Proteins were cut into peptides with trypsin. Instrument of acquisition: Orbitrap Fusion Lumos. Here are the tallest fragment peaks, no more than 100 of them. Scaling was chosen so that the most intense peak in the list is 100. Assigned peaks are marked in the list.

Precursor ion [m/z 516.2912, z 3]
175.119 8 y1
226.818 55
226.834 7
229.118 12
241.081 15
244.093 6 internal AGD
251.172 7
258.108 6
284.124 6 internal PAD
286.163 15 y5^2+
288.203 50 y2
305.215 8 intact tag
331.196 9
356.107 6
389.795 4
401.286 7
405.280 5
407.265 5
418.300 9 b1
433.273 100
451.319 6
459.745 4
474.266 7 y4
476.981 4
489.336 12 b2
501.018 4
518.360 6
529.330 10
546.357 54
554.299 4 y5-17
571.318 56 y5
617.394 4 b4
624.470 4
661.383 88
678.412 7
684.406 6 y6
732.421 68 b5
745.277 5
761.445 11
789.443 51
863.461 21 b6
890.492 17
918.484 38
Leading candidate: [+304.2071]-LAAGDMIPADLR
How sure: firm, 98%
Next best: -
Monoisotopic mass: 1545.8510 Da; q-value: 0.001; Measured neutral mass: 1545.852 Da